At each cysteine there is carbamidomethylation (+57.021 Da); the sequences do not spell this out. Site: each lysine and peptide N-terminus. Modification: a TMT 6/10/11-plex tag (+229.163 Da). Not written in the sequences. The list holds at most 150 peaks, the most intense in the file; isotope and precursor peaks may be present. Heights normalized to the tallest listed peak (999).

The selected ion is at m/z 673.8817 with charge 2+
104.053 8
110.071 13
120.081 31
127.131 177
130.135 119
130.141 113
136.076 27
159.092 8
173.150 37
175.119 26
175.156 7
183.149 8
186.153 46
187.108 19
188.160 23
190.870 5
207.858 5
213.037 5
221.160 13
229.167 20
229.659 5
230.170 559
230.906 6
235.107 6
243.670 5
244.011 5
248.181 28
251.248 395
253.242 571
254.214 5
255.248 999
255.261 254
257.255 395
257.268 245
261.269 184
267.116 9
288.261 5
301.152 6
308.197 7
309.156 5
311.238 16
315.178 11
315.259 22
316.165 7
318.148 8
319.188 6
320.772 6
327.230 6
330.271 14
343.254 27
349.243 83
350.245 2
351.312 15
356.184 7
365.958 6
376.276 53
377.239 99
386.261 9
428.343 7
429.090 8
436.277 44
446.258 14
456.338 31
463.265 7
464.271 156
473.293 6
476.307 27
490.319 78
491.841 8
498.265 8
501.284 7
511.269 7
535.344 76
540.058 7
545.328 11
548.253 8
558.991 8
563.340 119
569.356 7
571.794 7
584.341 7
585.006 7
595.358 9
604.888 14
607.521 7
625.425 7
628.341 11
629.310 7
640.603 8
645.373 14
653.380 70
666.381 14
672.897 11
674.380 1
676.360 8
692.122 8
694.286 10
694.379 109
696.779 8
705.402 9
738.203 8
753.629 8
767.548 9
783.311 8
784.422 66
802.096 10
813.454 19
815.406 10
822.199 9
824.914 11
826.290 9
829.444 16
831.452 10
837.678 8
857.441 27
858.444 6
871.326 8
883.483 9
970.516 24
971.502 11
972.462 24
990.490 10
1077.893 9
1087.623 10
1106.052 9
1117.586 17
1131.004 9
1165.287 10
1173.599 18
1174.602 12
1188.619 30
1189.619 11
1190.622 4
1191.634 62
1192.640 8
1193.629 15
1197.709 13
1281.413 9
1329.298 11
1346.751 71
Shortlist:
1. FSVMYNK [near certain, 99%]
Modified residues: only the fixed ones
Theoretical neutral mass: 1345.7470 Da
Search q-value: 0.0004
Protein: Thiol methyltransferase 1A (A0A3Q2DLE0)
Organism: Cyprinodon variegatus
Residues whose order the peaks leave open: none
Assignments:
  104.05 Imm-M
  120.08 Imm-F
  127.13 reporter
  130.14 reporter
  130.14 reporter
  136.08 Imm-Y
  230.17 cleaved tag
  318.15 int. SVM
  349.24 a1
  350.25 a1 isotope
  376.28 y1
  377.24 b1
  436.28 a2
  446.26 b2-H2O
  464.27 b2
  473.29 y2-NH3
  490.32 y2
  535.34 a3
  545.33 b3-H2O
  563.34 b3
  653.38 y3
  666.38 a4
  694.38 b4
  784.42 y4
  829.44 a5
  857.44 b5
  858.44 b5 isotope
  883.48 y5
  970.52 y6
  1346.75 parent

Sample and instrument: The biological source of the sample is Cyprinodon variegatus. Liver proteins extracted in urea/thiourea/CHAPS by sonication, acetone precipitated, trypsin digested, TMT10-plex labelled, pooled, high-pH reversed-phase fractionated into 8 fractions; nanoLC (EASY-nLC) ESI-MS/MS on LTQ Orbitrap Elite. Sample details: run type: fraction series; material: liver; sex: male; TMT mix: 5 ethinyl estradiol 100 ng/L pools and 5 solvent control (DMSO) pools; time: 7 days exposure. Digestion enzyme: trypsin. The mass spectrometer was LTQ Orbitrap Elite.